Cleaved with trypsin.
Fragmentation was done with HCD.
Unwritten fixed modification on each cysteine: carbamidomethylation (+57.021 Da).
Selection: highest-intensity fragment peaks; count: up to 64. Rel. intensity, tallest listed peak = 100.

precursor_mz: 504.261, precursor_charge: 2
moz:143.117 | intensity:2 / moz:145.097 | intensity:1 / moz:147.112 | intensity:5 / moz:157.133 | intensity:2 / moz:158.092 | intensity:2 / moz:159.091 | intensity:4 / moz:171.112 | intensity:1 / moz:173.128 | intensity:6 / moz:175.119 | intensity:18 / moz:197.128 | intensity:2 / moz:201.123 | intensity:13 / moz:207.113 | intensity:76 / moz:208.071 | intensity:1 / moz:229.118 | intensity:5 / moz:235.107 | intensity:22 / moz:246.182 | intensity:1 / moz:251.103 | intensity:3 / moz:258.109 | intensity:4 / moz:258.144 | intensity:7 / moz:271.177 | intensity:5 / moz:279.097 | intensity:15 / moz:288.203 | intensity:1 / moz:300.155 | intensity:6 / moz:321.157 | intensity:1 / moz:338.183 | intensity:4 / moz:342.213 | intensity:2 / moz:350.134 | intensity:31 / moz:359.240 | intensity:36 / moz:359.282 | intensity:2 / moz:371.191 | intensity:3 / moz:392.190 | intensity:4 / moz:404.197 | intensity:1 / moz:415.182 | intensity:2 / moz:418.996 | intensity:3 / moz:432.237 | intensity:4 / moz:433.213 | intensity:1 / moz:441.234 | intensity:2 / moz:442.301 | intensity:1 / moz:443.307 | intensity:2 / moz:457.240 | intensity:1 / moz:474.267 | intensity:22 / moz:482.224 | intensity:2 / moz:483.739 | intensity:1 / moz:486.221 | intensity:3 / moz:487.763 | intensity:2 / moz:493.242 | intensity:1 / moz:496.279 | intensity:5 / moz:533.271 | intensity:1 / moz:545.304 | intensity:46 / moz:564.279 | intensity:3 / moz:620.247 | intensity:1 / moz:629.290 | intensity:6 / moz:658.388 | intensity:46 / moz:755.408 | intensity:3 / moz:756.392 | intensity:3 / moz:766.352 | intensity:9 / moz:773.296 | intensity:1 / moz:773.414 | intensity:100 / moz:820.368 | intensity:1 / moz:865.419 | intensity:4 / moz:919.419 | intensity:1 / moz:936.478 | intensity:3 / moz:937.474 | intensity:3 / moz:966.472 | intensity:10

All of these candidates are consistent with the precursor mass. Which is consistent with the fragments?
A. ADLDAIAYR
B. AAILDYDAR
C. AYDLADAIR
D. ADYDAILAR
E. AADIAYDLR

C
b and y ions matched in the spectrum: 6 for A, 2 for B, 10 for C, 5 for D and 5 for E.

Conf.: high
Peak labels: 773.414 y7; 207.113 a2; 545.304 y5; 658.388 y6; 359.240 y3; 350.134 b3; 235.107 b2; 474.267 y4; 175.119 y1; 279.097 YD internal; 201.123 DL-CO internal; 300.155 DLA internal; 229.118 DL internal; 271.177 y2-NH3; 258.109 ADA internal; 937.474 y8 iso1; 756.392 y7-NH3; 755.408 y7-H2O; 251.103 YD-CO internal; 936.478 y8; 371.191 LADA internal; 415.182 DLAD internal; 158.092 y1-NH3; 342.213 y3-NH3; 457.240 y4-NH3; 288.203 y2